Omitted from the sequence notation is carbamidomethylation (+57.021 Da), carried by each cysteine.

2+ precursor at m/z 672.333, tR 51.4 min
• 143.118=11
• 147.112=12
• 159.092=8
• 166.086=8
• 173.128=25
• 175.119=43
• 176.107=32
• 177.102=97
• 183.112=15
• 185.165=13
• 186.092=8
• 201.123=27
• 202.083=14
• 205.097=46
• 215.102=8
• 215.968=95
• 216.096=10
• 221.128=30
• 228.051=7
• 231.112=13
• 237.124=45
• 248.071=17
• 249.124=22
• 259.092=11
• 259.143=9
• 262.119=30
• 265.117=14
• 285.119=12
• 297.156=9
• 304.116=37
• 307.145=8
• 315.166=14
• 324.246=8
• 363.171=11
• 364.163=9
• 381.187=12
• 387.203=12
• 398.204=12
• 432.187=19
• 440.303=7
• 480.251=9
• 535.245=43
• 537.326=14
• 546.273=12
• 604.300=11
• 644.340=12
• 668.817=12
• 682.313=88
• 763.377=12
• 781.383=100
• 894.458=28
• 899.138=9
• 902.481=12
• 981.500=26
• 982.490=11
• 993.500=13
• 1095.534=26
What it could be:
#1 FTNSLVFGTSDR (prob. 99%)
Bonds covered: 7 of 11
Labelled peaks: 175.119 (y1), 221.128 (a2), 231.112 (b2-H2O), 249.124 (b2), 297.156 (int. NSL-H2O), 304.116 (int. TSD), 315.166 (int. NSL), 363.171 (b3), 432.187 (b4-H2O), 535.245 (y5), 644.340 (b6-H2O), 682.313 (y6), 763.377 (y7-H2O), 781.383 (y7), 894.458 (y8), 981.500 (y9), 1095.534 (y10)

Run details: organism=Bos taurus. Sample conditions: material: anterior pituitary; time: 21 weeks of age. Peptides were produced with trypsin as the protease. Fragmentation by HCD; spectra measured on Q Exactive HF.